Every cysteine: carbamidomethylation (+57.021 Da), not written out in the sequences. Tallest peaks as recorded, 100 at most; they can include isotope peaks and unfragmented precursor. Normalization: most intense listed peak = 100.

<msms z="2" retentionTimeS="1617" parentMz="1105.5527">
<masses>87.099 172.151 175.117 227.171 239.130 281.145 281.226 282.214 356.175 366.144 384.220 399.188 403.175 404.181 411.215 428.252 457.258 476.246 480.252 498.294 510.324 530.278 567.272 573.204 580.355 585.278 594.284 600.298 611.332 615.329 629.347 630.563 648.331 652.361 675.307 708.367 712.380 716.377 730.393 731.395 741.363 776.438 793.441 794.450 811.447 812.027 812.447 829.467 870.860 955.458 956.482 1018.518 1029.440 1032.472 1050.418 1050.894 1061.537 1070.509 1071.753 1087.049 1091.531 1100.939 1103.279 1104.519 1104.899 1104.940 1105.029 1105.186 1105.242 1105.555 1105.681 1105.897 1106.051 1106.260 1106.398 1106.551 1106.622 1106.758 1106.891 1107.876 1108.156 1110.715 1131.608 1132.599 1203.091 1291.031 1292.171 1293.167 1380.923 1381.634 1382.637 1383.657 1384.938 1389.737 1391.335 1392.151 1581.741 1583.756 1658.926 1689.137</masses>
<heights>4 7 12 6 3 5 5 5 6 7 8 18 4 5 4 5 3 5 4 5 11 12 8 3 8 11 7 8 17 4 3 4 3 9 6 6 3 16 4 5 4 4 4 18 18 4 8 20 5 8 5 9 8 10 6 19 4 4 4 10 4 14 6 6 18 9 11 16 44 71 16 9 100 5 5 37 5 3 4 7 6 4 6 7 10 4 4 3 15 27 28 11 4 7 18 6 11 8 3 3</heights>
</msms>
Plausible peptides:
- ILTSDVSIPDVDVDFGTNFR - 99%
PTMs: none
Formula: C98H152N24O34
Matched intensity: 20%
Cleavages seen: 9 of 19
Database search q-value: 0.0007
Precursor neutral mass: 2209.091 Da
Matched peaks: y1 (175.12) | b2 (227.17) | b5 (530.28) | y10^2+ (585.28) | b6-H2O (611.33) | b6 (629.35) | b7 (716.38) | y6 (741.36) | b8-H2O (811.45) | b8-H2O isotope (812.45) | b8 (829.47) | y8 (955.46) | y12 (1381.63) | y12 isotope (1382.64) | y14 (1581.74)

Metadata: Digestion: trypsin. Fragmentation was done with CID.